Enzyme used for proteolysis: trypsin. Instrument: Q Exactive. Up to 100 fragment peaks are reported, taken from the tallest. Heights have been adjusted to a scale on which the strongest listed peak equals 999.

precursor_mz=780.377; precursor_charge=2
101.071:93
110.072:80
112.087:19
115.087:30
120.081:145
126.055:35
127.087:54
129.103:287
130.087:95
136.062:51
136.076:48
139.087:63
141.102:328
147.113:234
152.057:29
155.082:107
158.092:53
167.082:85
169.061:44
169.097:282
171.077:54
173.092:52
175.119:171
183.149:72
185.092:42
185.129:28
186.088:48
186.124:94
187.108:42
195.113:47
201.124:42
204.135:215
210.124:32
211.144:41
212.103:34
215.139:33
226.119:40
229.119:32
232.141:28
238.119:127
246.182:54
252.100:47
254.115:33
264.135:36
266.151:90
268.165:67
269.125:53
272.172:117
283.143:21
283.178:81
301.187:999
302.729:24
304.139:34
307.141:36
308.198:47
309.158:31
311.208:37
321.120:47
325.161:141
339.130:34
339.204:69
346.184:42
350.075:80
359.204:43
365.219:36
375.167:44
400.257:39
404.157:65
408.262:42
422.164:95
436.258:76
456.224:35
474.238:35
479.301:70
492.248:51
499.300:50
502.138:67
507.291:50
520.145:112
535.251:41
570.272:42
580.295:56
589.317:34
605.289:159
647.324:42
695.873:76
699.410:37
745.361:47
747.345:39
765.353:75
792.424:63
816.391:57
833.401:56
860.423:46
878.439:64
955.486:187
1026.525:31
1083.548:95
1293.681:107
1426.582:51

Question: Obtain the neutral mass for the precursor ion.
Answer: The neutral mass is 1558.739 Da, from (m/z − 1.00728) × 2.

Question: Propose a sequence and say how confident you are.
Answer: APPLGAPIAS(ph)PAMMR (prob. 99%)

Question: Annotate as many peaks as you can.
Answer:
- 141.102: a2
- 169.097: b2
- 955.486: y9-H3PO4
- 175.119: y1
- 605.289: y5
- 1293.681: y13-H3PO4
- 422.164: y7 2+
- 1083.548: y11-H3PO4
- 266.151: b3
- 436.258: b5
- 695.873: y14-H3PO4 2+
- 479.301: a6
- 339.204: int. PLGA
- 268.165: int. PLG
- 158.092: y1-NH3
- 507.291: b6
- 308.198: int. PPL
- 408.262: a5
- 226.119: int. GAP
- 699.410: b8-H2O
- 365.219: int. PPLG
- 1026.525: y10-H3PO4
- 112.087: immonium R-NH3

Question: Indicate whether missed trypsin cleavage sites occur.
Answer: None.

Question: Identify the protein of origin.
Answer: Calcium channel YVC1-like C-terminal transmembrane domain-containing protein (NCU06601, Q7S9R4), residues 622 to 636.

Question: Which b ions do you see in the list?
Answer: b2, b3, b5 and b6.

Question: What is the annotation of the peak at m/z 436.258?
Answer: For m/z 436.258, the assignment is b5: the first 5 residues (APPLG), charge 1+.